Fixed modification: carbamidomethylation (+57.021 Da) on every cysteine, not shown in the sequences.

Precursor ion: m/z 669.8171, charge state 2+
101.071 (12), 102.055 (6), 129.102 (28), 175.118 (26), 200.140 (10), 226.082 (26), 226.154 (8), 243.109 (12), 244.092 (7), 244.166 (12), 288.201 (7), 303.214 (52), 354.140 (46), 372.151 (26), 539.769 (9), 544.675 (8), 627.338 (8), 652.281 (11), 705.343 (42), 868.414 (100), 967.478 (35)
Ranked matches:
1. ENQVYSAEDKR	99%
Calculated mass: 1337.6212 Da
Precursor mass error: -1.1 ppm
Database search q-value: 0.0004
Neutral mass: 1337.620 Da
Labelled peaks: y7 (868.414), y2 (303.214), b3-H2O (354.140), y6 (705.343), y8 (967.478), b3 (372.151), b2-H2O (226.082), y1 (175.118), Q immonium (101.071), NQ internal (243.109), b2 (244.092), a1 (102.055)

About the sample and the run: Proteins were proteolysed with trypsin. Instrument | Q Exactive.